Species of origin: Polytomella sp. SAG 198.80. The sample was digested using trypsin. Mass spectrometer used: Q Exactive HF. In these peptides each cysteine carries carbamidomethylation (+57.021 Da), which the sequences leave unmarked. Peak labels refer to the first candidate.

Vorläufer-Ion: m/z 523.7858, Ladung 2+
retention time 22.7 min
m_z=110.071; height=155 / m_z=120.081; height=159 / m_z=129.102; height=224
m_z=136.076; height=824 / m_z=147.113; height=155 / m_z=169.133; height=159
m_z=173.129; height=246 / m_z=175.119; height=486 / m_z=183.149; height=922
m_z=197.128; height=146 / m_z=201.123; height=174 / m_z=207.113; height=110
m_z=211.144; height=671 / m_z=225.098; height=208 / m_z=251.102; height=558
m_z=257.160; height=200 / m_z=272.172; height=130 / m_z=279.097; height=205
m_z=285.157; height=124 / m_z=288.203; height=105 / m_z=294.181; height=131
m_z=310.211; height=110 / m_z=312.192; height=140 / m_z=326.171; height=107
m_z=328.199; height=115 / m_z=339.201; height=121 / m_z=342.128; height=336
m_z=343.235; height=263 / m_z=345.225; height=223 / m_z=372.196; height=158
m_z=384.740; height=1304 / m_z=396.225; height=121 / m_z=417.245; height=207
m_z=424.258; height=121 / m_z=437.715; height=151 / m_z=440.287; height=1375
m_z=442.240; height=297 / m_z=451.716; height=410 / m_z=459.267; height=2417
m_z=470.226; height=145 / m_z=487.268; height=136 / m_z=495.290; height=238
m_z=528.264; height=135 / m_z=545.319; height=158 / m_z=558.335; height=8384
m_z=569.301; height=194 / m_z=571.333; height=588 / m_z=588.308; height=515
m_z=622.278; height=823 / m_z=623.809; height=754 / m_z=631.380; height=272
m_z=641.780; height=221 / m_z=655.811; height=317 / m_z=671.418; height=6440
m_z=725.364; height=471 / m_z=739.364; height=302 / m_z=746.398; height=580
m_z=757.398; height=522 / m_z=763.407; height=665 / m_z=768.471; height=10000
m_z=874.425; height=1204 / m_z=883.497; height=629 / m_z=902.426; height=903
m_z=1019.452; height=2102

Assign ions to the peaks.
136.08 (imm. Y), 175.12 (y1), 183.15 (int(PL-CO)), 211.14 (int(PL)), 251.10 (a2), 257.16 (y2-NH3), 279.10 (b2), 285.16 (int(VNA)), 310.21 (int(PLV)), 326.17 (int(DPL)), 328.20 (y3-NH3), 345.23 (y3), 384.74 (y7²⁺), 424.26 (int(PLVN)), 442.24 (y4-NH3), 459.27 (y4), 495.29 (int(PLVNA)), 558.34 (y5), 588.31 (b5), 671.42 (y6), 768.47 (y7), 883.50 (y8)

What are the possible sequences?
YDPLVNAVR
Confidence in the match: 99%
Runners-up: -

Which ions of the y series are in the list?
y1, y3, y4, y5, y6, y7 and y8.